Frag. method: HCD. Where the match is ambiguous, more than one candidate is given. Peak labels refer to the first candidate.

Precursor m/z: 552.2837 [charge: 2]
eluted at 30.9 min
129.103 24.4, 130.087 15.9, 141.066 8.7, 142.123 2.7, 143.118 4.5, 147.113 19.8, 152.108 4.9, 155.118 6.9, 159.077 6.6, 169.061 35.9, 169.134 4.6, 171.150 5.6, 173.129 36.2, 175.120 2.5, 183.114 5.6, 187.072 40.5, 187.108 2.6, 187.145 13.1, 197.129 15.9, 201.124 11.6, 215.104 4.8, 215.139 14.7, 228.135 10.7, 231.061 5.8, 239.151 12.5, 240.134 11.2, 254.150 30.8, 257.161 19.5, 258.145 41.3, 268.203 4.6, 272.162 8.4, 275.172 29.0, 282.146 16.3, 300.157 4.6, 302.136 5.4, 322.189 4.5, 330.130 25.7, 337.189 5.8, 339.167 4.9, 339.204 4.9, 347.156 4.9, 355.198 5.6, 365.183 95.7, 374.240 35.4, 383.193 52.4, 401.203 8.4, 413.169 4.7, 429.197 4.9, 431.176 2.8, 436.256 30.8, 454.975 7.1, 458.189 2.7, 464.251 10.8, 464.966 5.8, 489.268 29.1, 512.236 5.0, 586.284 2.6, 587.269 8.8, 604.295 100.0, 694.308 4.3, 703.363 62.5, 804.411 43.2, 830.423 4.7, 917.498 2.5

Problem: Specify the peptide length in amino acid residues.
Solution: 10 amino acid residues.

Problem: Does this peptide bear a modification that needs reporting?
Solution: None.

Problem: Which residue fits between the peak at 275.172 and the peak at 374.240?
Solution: The peaks are 99.068 apart, matching valine (V) with residue mass 99.068.

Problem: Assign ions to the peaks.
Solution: y1 +K (147.113), y2 +Q (275.172), y3 +V (374.240), y4 +D (489.268), y5 +D (604.295), y6 +V (703.363), y7 +T (804.411), y8 +L (917.498), b2 +EG (187.072), b3 +L (300.157), b4 +T (401.203), y1-H2O (129.103), y1-NH3 (130.087), y2-H2O (257.161), y2-NH3 (258.145), y5-H2O (586.284), y5-NH3 (587.269), b2-H2O (169.061), b3-H2O (282.146), b4-H2O (383.193), a2 (159.077), a3 (272.162), internal TV-CO (173.129), internal TV-H2O (183.114), internal VD-CO (187.108), internal LT-CO (187.145), internal LT-H2O (197.129), internal TV (201.124), internal VD (215.104), internal LT (215.139), internal VQ (228.135), internal DD (231.061), internal VDD (330.130), internal VDDV (429.197), internal TVDD (431.176), internal DDVQ (458.189)

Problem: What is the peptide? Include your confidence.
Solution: EGLTVDDVQK
Estimated probability: 99%

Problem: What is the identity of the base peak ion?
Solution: m/z 604.295 represents y5, namely the last 5 residues (DDVQK), charge 1+.

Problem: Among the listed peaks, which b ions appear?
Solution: b2, b3 and b4.

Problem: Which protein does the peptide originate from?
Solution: Succinyl-CoA:3-ketoacid coenzyme A transferase 1, mitochondrial (OXCT1, P55809), residues 491 to 500.

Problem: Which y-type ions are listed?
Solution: y1, y2, y3, y4, y5, y6, y7 and y8.